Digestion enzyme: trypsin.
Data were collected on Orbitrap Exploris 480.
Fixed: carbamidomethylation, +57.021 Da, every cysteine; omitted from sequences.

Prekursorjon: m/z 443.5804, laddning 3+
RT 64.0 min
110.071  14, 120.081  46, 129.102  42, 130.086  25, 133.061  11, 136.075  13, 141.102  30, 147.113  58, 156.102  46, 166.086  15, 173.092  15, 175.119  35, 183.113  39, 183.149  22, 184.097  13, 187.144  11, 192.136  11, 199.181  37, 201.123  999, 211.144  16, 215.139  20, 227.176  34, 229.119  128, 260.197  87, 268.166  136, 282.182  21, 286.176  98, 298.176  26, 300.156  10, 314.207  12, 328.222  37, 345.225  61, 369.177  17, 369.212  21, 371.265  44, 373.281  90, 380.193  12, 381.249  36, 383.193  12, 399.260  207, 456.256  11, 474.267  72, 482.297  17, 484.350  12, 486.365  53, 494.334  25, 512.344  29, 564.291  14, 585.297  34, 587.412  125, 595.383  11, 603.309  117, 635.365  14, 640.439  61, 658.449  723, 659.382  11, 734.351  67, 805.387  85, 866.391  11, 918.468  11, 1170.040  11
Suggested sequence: IISPIAMEEGLR 90%
Precursor mass error: +1.8 ppm; Cleavages seen: 9 of 11; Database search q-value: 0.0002; Observed mass: 1327.719 Da; Termini: one end was not made by the enzyme
Explained peaks:
110.071  14 <?>, 120.081  46 <?>, 129.102  42 <?>, 130.086  25 <?>, 133.061  11 <?>, 136.075  13 <?>, 141.102  30 <?>, 147.113  58 <?>, 156.102  46 <?>, 166.086  15 <?>, 173.092  15 <?>, 175.119  35 <y1>, 183.113  39 <?>, 183.149  22 <?>, 184.097  13 <?>, 187.144  11 <?>, 192.136  11 <?>, 199.181  37 <a2>, 201.123  999 <?>, 211.144  16 <?>, 215.139  20 <?>, 227.176  34 <b2>, 229.119  128 <?>, 260.197  87 <?>, 268.166  136 <?>, 282.182  21 <?>, 286.176  98 <?>, 298.176  26 <?>, 300.156  10 <?>, 314.207  12 <b3>, 328.222  37 <?>, 345.225  61 <y3>, 369.177  17 <?>, 369.212  21 <?>, 371.265  44 <?>, 373.281  90 <?>, 380.193  12 <?>, 381.249  36 <?>, 383.193  12 <?>, 399.260  207 <?>, 456.256  11 <y4-H2O>, 474.267  72 <y4>, 482.297  17 <?>, 484.350  12 <?>, 486.365  53 <?>, 494.334  25 <?>, 512.344  29 <?>, 564.291  14 <?>, 585.297  34 <y5-H2O>, 587.412  125 <?>, 595.383  11 <b6>, 603.309  117 <y5>, 635.365  14 <?>, 640.439  61 <?>, 658.449  723 <?>, 659.382  11 <?>, 734.351  67 <y6>, 805.387  85 <y7>, 866.391  11 <?>, 918.468  11 <y8>, 1170.040  11 <?>